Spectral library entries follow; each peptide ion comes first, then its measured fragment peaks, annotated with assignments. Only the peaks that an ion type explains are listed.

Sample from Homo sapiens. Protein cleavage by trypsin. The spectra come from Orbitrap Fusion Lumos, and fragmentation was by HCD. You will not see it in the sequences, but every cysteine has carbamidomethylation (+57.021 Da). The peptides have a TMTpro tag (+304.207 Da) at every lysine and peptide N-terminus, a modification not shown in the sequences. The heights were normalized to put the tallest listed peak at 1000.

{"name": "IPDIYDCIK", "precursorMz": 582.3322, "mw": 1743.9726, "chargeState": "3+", "m_z": [136.076, 213.087, 248.070, 251.103, 276.065, 279.098, 305.215, 326.171, 362.721, 390.304, 418.299, 439.128, 451.321, 564.405, 604.262, 630.379, 715.468, 724.435, 743.463, 821.450, 839.462, 906.526, 1002.525, 1021.552], "i": [545, 56, 16, 18, 75, 74, 92, 28, 16, 121, 715, 29, 1000, 321, 45, 762, 43, 154, 529, 20, 136, 44, 23, 94], "assignment": ["imm(Y)", "int. PD", "int. DC-CO", "int. YD-CO", "int. DC", "int. YD", "cleaved tag", "int. PDI", "y3++", "a1", "b1", "int. YDC", "y1", "y2", "int. PDIYD", "b3", "a4", "y3", "b4", "y4-H2O", "y4", "b5", "y5", "b6"]}
Match probability: 99%

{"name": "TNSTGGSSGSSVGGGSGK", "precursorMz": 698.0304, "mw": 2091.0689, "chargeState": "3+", "m_z": [406.262, 451.320, 508.341, 520.305, 595.373, 607.337, 652.395, 708.384, 709.416, 748.427, 765.406, 766.438, 822.427, 865.506, 891.447, 909.459, 996.491, 1053.512, 1140.542, 1209.565, 1227.575], "i": [60, 135, 437, 86, 224, 136, 226, 233, 304, 86, 158, 1000, 288, 124, 76, 288, 123, 132, 78, 266, 89], "assignment": ["b1", "y1", "y2", "b2", "y3", "b3", "y4", "b4", "y5", "y6-H2O", "b5", "y6", "b6", "y7", "b7-H2O", "b7", "b8", "b9", "b10", "b11-H2O", "b11"]}
Match probability: 99%

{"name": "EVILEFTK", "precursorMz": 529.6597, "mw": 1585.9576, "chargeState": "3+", "m_z": [120.081, 199.180, 215.139, 221.128, 227.175, 231.112, 243.134, 249.123, 276.687, 305.214, 341.216, 406.262, 434.257, 451.320, 505.330, 533.325, 534.357, 552.368, 618.415, 646.410, 681.426, 699.436, 731.498, 759.494, 810.468, 828.479, 860.540, 888.536, 923.550, 941.562], "i": [546, 14, 43, 49, 19, 51, 104, 92, 50, 61, 30, 20, 248, 666, 69, 754, 38, 592, 72, 1000, 64, 271, 25, 332, 82, 106, 30, 314, 18, 21], "assignment": ["imm(F)", "int. IL-CO", "int. LE-CO", "int. FT-CO", "int. IL", "int. FT-H2O", "int. LE", "int. FT", "y2++", "cleaved tag", "y3-H2O++", "a1", "b1", "y1", "a2", "b2", "y2-H2O", "y2", "a3", "b3", "y3-H2O", "y3", "a4", "b4", "y4-H2O", "y4", "a5", "b5", "y5-H2O", "y5"]}
Match probability: 99%

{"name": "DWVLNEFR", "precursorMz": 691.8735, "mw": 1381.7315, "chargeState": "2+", "m_z": [120.081, 158.093, 159.091, 175.119, 305.160, 305.214, 322.187, 420.241, 548.247, 565.272, 578.326, 606.320, 661.329, 678.355, 705.389, 777.424, 818.472, 932.516, 946.471, 963.503, 1061.558], "i": [140, 59, 56, 325, 134, 84, 572, 280, 49, 64, 59, 196, 69, 106, 303, 68, 149, 128, 55, 1000, 220], "assignment": ["imm(F)", "y1-NH3", "imm(W)", "y1", "y2-NH3", "cleaved tag", "y2", "b1", "y4-NH3", "y4", "a2", "b2", "y5-NH3", "y5", "b3", "y6", "b4", "b5", "y7-NH3", "y7", "b6"]}
Match probability: 99%

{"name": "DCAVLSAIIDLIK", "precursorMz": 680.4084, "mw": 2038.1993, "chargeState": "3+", "m_z": [305.213, 342.203, 420.242, 451.320, 564.404, 580.273, 651.309, 677.488, 750.378, 792.516, 863.462, 905.599, 932.484, 950.492, 1003.519, 1021.530, 1362.729], "i": [48, 139, 70, 1000, 751, 90, 624, 195, 748, 478, 215, 229, 154, 171, 229, 419, 117], "assignment": ["cleaved tag", "int. IID", "b1", "y1", "y2", "b2", "b3", "y3", "b4", "y4", "b5", "y5", "b6-H2O", "b6", "b7-H2O", "b7", "b10"]}
Match probability: 99%